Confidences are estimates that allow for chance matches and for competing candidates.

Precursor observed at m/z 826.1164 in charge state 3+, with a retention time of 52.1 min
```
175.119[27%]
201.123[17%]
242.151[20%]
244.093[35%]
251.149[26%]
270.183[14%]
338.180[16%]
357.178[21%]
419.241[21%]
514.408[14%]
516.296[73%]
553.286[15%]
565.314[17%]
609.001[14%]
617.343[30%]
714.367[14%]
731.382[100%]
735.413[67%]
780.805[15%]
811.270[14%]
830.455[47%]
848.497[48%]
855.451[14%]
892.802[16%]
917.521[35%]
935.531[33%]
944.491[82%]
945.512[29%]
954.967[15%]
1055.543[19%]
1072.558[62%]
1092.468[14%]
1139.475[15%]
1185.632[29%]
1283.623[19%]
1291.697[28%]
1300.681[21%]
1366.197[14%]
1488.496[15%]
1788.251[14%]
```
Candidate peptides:
* LHSVQGLLSLQDLQNVNTPLMR | 99%
PTMs: none
Chemical formula: C107H182N32O33S
Calculated monoisotopic mass: 2475.3268 Da
Bond coverage: 16 of 21
Neutral mass: 2475.327 Da
Order not shown by the fragments: L1-H2, V4-Q5, G6-L7, L10-Q11, L20-M21
Peak identities: 175.119 [y1 +R]; 419.241 [y3 +LM]; 516.296 [y4 +P]; 617.343 [y5 +T]; 731.382 [y6 +N]; 830.455 [y7 +V]; 944.491 [y8 +N]; 1072.558 [y9 +Q]; 1185.632 [y10 +L]; 1300.681 [y11 +D]; 251.149 [b2 +LH]; 338.180 [b3 +S]; 565.314 [b5 +VQ]; 735.413 [b7 +GL]; 848.497 [b8 +L]; 935.531 [b9 +S]; 1291.697 [b12 +LQD]; 714.367 [y6-NH3]; 1055.543 [y9-NH3]; 1283.623 [y11-NH3]; 917.521 [b9-H2O]; 201.123 [int LS]; 242.151 [int LQ]; 244.093 [int QD]; 357.178 [int LQD]

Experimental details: Recorded for this sample: run type: standard. Which fragmentation method? HCD. Source: synthetic peptides.